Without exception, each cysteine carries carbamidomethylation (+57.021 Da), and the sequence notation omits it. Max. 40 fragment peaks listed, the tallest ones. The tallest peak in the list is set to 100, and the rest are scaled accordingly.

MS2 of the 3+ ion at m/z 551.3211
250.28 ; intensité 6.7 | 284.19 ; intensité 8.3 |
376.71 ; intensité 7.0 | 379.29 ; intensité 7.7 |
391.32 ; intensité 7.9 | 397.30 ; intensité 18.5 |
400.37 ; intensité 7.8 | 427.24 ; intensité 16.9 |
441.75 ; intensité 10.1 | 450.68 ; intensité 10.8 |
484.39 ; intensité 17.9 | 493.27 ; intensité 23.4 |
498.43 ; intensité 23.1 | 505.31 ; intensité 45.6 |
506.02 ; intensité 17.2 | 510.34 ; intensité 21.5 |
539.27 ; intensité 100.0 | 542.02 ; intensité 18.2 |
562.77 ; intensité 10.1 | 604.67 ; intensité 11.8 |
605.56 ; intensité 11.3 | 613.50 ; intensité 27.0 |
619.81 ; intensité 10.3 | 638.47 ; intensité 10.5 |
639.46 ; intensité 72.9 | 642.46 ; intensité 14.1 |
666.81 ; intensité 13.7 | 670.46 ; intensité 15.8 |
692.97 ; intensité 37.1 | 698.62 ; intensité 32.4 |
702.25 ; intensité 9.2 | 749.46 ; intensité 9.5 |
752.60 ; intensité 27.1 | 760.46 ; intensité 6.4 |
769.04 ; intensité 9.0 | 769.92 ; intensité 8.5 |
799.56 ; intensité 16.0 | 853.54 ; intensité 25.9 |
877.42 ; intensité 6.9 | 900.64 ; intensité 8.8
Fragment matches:
250.28,b2
284.19,y2
376.71,y6++
379.29,y3-H2O
391.32,b7-H2O++
397.30,y3
400.37,b7++
427.24,y7++
450.68,b8++
498.43,b4 or b9-H2O++
510.34,y4
639.46,y5
642.46,a6 or y11-H2O++
670.46,b6
692.97,y12-H2O++
702.25,y12++
749.46,b13++
752.60,y6
799.56,b7
853.54,y7
900.64,b8
Candidates, best first:
#1 LK(+8.01)TFTAETLELLEK(+8.01) | confident
Modifications: a heavy SILAC label on K2 and a heavy SILAC label on K14
Precursor mass error: -0.0 ppm
Share of listed intensity explained: 49%
Bonds covered: 9 of 13
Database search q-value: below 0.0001
Residues the ladder does not order: L1-K2, T3-A6

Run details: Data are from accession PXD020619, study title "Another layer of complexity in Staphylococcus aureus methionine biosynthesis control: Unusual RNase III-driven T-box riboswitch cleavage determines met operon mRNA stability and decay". The sample originates from Staphylococcus aureus subsp. aureus str. Newman. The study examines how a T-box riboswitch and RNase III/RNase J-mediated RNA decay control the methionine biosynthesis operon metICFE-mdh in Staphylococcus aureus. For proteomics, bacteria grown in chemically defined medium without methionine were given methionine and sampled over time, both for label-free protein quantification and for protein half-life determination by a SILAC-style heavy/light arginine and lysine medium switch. Sample details: strain: Newman; material: cells; medium: chemically defined medium without methionine; treatment: methionine addition after methionine deprivation; dose: 10 mM methionine. Cleavage enzyme: trypsin. Fragments were measured at unit resolution, so match them within 0.5 m/z.